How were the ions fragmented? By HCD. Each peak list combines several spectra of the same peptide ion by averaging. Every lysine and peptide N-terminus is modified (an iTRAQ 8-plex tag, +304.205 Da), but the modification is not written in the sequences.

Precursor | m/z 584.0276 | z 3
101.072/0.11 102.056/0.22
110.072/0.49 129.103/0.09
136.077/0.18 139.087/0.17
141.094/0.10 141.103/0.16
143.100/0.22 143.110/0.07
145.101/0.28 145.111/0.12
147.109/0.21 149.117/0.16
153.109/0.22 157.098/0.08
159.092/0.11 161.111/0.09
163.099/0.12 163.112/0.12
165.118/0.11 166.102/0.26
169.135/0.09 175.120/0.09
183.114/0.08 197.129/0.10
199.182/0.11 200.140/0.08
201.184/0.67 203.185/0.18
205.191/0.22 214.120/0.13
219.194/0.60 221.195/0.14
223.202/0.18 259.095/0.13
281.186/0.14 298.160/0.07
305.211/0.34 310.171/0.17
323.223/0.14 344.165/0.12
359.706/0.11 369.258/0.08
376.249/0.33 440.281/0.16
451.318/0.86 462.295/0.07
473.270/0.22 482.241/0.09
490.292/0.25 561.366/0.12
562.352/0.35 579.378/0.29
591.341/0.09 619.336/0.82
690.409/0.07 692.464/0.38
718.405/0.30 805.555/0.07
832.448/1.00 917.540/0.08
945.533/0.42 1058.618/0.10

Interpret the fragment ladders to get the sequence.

The precursor, m/z 584.0276 with charge state 3+, has neutral mass 1749.061 Da.

In the y series, reading runs from the C-terminus and begins at water plus a proton (19.018):
y1 451.318: +432.300 = K(+304.21)
y2 579.378: +128.060 = Q
y3 692.464: +113.086 = L/I
y4 805.555: +113.091 = L/I
Spacing between the final y ion and MH+: 944.51 = a stretch of undetermined residues

For the b series, read from the N-terminus and start from a proton (1.007):
b1 376.249: +375.242 = A with the terminal +304.21
b2 490.292: +114.043 = N
b3 619.336: +129.044 = E
b4 718.405: +99.069 = V
b5 832.448: +114.043 = N
b6 945.533: +113.085 = L/I
b7 1058.618: +113.085 = L/I
Gap from the last b ion to MH+ - H2O: 673.44 = a stretch of undetermined residues

Record: peptide ANEVNLLLQK, matched; mass 1749.061 Da, calculated. The ladders do not distinguish L from I.

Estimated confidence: firm, 99%
Matched peaks: imm Q = 101.072, imm E = 102.056, VN internal = 214.120, whole tag = 305.211, b1 = 376.249, VNLL internal = 440.281, y1 = 451.318, a2 = 462.295, b2-NH3 = 473.270, b2 = 490.292, y2-H2O = 561.366, y2-NH3 = 562.352, y2 = 579.378, a3 = 591.341, b3 = 619.336, a4 = 690.409, y3 = 692.464, b4 = 718.405, y4 = 805.555, b5 = 832.448, a6 = 917.540, b6 = 945.533, b7 = 1058.618